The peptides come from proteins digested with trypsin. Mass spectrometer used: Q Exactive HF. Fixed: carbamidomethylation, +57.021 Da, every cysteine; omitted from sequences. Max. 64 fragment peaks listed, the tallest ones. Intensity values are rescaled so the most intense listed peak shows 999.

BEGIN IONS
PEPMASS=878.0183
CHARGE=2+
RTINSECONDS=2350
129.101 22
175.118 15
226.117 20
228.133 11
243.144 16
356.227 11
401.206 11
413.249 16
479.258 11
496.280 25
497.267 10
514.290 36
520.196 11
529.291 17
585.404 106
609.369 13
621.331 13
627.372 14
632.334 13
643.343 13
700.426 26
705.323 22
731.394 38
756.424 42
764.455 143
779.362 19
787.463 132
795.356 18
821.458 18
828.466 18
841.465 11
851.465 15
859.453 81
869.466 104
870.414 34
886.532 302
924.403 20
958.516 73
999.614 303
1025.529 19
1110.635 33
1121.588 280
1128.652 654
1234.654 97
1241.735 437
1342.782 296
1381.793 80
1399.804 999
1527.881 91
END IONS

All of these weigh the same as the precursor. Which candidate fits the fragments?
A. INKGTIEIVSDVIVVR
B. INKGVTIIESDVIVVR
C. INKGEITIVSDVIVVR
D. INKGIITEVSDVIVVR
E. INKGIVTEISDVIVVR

A, sequence INKGTIEIVSDVIVVR. The counts of b and y ions that match are 18 for A, 11 for B, 14 for C, 12 for D and 11 for E.

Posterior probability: 99%
Peak identities: 1399.804 -> y13, 1128.652 -> y10, 1241.735 -> y11, 999.614 -> y9, 886.532 -> y8, 1342.782 -> y12, 764.455 -> y14^2+, 787.463 -> y7, 585.404 -> y5, 1527.881 -> y14, 1381.793 -> y13-18, 756.424 -> b7, 514.290 -> b5, 1110.635 -> y10-18, 700.426 -> y6, 496.280 -> b5-18, 413.249 -> b4, 243.144 -> int(NK), 175.118 -> y1, 627.372 -> b6, 609.369 -> b6-18, 228.133 -> b2, 356.227 -> b3, 497.267 -> b5-17